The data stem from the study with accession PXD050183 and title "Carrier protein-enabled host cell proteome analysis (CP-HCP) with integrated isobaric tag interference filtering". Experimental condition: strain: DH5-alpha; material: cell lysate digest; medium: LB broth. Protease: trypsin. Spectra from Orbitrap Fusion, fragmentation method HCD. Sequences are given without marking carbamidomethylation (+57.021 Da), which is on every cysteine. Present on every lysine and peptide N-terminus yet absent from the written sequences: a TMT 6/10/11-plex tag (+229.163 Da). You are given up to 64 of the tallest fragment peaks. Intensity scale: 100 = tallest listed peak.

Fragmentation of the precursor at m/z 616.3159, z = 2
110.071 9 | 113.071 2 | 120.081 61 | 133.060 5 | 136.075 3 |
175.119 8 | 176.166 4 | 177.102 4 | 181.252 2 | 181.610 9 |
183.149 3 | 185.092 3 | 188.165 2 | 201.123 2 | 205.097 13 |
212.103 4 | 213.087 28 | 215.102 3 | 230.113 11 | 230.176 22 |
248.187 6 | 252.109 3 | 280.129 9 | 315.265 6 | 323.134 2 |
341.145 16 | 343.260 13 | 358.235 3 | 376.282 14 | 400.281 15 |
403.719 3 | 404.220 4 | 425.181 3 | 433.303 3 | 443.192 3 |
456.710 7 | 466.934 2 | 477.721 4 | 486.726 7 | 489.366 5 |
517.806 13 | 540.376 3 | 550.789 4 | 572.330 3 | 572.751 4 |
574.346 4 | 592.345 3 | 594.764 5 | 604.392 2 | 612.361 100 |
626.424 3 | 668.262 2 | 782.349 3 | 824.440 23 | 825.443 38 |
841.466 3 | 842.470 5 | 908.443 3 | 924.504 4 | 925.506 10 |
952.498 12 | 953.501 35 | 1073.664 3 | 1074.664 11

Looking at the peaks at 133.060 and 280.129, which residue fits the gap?
The distance between the peaks is 147.069, which fits the residue mass of phenylalanine (F), 147.068.

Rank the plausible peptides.
LGPDPDQFGG
Reliability: 0.99

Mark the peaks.
120.081: immonium F, 133.060: y2, 280.129: y3, 315.265: a1, 341.145: int. PDQ, 343.260: b1, 400.281: b2, 612.361: b4, 824.440: b6, 924.504: a7, 952.498: b7